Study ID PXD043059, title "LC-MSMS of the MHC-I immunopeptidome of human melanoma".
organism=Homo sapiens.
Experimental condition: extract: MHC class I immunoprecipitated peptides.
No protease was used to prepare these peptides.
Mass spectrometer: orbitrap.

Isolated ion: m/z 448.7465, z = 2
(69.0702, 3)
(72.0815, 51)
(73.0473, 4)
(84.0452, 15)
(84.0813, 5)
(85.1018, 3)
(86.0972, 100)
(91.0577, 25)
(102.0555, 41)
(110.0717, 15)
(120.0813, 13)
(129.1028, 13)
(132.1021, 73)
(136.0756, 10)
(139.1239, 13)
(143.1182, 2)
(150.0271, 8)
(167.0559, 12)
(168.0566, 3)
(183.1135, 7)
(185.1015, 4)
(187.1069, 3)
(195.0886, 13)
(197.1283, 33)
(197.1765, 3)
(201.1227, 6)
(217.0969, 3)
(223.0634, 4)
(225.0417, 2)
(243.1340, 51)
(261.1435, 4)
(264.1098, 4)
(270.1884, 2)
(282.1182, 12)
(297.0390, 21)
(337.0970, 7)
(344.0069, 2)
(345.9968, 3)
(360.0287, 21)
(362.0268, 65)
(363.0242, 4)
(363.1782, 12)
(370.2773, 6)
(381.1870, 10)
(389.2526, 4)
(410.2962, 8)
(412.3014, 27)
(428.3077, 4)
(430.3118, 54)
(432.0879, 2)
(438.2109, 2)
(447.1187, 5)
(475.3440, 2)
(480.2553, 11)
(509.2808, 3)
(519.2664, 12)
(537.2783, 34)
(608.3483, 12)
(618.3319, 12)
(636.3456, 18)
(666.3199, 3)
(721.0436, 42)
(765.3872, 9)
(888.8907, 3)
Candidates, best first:
1. GHSVVGVEI	very strong
Modifications: none
Formula: C39H65N11O13
Precursor mass error: +2.4 ppm
Bond coverage: 7 of 8
Source protein: Thiopurine S-methyltransferase (TPMT, P51580)
Ions assigned: 72.0815 [imm(V)], 84.0452 [imm(E-H2O)], 86.0972 [imm(L/I)], 102.0555 [imm(E)], 110.0717 [imm(H)], 132.1021 [y1], 187.1069 [internal-SV], 195.0886 [b2], 243.1340 [y2-H2O], 261.1435 [y2], 264.1098 [b3-H2O], 282.1182 [b3], 363.1782 [b4-H2O], 381.1870 [b4], 480.2553 [b5], 509.2808 [a6], 519.2664 [b6-H2O], 537.2783 [b6], 608.3483 [a7], 618.3319 [b7-H2O], 636.3456 [b7], 765.3872 [b8]